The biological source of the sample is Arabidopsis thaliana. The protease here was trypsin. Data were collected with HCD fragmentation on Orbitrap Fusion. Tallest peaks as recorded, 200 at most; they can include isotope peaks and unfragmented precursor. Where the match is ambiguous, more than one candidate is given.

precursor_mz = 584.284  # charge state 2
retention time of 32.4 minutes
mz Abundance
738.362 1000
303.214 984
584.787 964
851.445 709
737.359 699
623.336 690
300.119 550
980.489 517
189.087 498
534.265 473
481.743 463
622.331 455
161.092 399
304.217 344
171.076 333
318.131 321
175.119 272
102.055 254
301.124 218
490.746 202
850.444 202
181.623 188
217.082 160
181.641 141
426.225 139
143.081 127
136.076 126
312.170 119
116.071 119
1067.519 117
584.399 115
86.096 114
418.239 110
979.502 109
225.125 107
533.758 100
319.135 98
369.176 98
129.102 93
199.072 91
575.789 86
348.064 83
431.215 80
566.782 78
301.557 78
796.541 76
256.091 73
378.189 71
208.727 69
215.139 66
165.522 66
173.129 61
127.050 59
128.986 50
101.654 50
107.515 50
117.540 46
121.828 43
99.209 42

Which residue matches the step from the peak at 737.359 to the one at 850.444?
That is a gap of 113.085, so it matches leucine or isoleucine (L/I) (residue mass 113.084).

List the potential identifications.
TSELDGFDKR, almost certain, 99%

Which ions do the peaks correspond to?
{"86.096": "Imm-L/I", "102.055": "Imm-E", "161.092": "a2", "171.076": "b2-H2O", "175.119": "y1", "189.087": "b2", "199.072": "int(SE-H2O)", "217.082": "int(SE)", "300.119": "b3-H2O", "301.124": "b3-H2O iso1", "303.214": "y2", "304.217": "y2 iso1", "318.131": "b3", "319.135": "b3 iso1", "418.239": "y3", "431.215": "b4", "533.758": "y9(2+)", "622.331": "y5", "737.359": "y6", "850.444": "y7"}

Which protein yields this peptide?
Phosphatidylinositol 3,4,5-trisphosphate 3-phosphatase and protein-tyrosine-phosphatase PTEN2A (PTEN2A, Q9LT75), residues 433 to 442 (shared; other genes: 1).